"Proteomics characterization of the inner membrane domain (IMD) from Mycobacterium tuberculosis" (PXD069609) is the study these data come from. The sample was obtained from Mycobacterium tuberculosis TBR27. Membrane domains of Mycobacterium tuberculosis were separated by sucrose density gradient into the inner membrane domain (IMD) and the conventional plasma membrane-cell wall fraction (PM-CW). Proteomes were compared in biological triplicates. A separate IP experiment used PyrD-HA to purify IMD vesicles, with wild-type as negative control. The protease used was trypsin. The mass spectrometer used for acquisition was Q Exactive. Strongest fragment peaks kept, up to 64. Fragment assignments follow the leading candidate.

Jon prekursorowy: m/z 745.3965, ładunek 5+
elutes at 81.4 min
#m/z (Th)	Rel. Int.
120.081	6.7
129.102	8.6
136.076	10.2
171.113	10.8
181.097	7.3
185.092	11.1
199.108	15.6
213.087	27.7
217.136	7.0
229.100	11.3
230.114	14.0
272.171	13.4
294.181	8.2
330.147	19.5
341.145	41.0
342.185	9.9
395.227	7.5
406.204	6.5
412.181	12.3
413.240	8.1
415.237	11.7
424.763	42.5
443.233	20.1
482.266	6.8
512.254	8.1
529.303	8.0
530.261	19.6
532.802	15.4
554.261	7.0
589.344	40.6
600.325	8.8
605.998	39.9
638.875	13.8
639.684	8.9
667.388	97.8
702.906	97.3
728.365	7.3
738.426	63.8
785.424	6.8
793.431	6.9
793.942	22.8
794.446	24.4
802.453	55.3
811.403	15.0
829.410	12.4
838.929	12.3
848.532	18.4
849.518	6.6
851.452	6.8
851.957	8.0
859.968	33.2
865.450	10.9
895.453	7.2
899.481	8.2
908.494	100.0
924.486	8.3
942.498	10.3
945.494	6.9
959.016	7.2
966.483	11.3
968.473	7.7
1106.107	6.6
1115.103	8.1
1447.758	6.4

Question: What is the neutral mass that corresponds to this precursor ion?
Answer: 3721.946 Da, the result of (m/z minus 1.00728) times 5.

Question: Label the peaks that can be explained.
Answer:
908.49	y(17) 2+
667.39	y(12) 2+
702.91	y(13) 2+
738.43	y(14) 2+
802.45	y(15) 2+
424.76	y(7) 2+
341.15	PDQ internal
589.34	y(10) 2+
606.00	y(17) 3+
859.97	y(16) 2+
213.09	PD internal
794.45	y(15)-NH3 2+ isotope
793.94	y(15)-NH3 2+
443.23	b(4)
530.26	b(5)
330.15	b(3)
199.11	b(2)
532.80	y(9) 2+
811.40	b(8)-H2O
638.88	y(11) 2+
272.17	y(2)
829.41	b(8)
412.18	PDQA internal
415.24	a(4)
229.10	PM internal
185.09	SP internal
171.11	a(2)
942.50	b(9)
136.08	immonium Y
342.19	PMI internal
639.68	y(18) 3+
924.49	b(9)-H2O
899.48	y(17)-H2O 2+
512.25	b(5)-H2O
413.24	PTTI internal
851.96	y(16)-NH3 2+ isotope
728.37	b(7)
181.10	b(2)-H2O
959.02	y(18) 2+
895.45	b(16)-NH3 2+
554.26	YDKF internal
945.49	b(17)-H2O 2+
851.45	y(16)-NH3 2+
120.08	immonium F
1106.11	y(21)-NH3 2+

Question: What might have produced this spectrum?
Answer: TPMISPTTIYDKFPTLTPDQAAGVITDAIVHRPR
Assignment confidence: 0.99

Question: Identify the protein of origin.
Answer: Uncharacterized oxidoreductase Rv1543 (Rv1543, P9WGS1), residues 242 to 275.